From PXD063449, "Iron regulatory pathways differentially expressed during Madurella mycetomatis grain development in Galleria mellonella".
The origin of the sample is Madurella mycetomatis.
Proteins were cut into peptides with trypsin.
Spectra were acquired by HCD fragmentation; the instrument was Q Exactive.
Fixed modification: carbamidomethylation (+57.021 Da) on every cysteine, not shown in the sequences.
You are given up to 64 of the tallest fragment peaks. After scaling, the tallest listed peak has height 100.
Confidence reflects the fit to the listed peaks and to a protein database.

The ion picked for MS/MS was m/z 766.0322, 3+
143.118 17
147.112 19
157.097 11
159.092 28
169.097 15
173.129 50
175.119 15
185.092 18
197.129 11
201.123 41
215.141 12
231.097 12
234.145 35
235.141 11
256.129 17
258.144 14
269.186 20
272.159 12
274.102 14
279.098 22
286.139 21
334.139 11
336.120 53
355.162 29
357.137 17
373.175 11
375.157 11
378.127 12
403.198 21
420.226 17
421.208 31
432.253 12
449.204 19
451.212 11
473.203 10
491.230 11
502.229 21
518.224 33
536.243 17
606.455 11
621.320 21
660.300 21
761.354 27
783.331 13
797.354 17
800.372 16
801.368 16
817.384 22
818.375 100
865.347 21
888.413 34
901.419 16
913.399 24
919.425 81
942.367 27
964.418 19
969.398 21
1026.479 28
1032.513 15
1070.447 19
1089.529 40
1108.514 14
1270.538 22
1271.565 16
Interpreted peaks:
y1	175.119
y5	660.300
y6	761.354
y7	818.375
y8	919.425
y9	1032.513
y10	1089.529
b2	185.092
b3	256.129
b4	403.198
b9	888.413
y7-H2O	800.372
y8-H2O	901.419
y8-H2O^2	451.212
a2	157.097
internal-GLT	272.159
internal-FGE	334.139
internal-TNEQ	473.203
internal-PAFGE	502.229
Candidate sequences:
1. SPAFGELDAYGVGLTGTNEQNR - 99%
Monoisotopic mass: 2295.0768 Da
Precursor error: -0.9 ppm
Precursor neutral mass: 2295.075 Da
Order taken from the database: S1-P2, G5-A9, Y10-V12, N18-N21
Likely also present: WPHDAEEVYVTGDFDDWSK [z=3] - y1 147.112, y2 234.145, y3 420.226, b7 865.347, b8 964.418, y8 969.398, y9 1070.447